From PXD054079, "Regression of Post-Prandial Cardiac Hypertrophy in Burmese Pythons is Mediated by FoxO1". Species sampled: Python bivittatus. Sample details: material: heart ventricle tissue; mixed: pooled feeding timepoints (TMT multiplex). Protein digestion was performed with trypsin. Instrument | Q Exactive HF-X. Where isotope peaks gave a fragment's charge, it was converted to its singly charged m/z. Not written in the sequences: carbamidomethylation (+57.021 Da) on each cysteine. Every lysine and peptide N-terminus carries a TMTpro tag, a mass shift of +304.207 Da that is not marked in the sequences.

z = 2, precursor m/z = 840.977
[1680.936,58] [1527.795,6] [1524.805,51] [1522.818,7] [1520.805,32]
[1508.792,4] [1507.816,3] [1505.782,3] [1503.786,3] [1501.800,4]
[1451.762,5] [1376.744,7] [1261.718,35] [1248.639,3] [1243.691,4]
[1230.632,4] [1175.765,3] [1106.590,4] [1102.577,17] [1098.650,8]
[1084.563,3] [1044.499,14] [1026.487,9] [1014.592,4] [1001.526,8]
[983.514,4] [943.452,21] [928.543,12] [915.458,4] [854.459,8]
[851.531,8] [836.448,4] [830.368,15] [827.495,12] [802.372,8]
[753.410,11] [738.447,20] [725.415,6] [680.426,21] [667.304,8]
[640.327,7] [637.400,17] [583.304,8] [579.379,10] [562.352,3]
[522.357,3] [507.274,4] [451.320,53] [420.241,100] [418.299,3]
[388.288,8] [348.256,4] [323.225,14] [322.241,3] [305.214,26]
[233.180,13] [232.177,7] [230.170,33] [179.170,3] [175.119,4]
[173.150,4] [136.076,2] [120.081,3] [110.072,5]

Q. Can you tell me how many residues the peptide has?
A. 9 residues.

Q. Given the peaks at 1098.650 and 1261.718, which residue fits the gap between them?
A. The difference is 163.068, which corresponds to tyrosine (Y), residue mass 163.063.

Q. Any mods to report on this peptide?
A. Modifications to report: none.

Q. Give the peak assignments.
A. 451.320: y1 | 579.379: y2 | 680.426: y3 | 827.495: y4 | 928.543: y5 | 1098.650: y7 | 1261.718: y8 | 420.241: b1 | 583.304: b2 | 640.327: b3 | 753.410: b4 | 854.459: b5 | 1001.526: b6 | 1102.577: b7 | 1230.632: b8 | 562.352: y2-NH3 | 1243.691: y8-H2O | 836.448: b5-H2O | 983.514: b6-H2O | 1084.563: b7-H2O | 725.415: a4 | 1680.936: precursor | 120.081: imm F | 136.076: imm Y | 305.214: cleaved tag

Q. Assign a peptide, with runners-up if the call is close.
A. DYGLTFTQK
P(correct): 0.99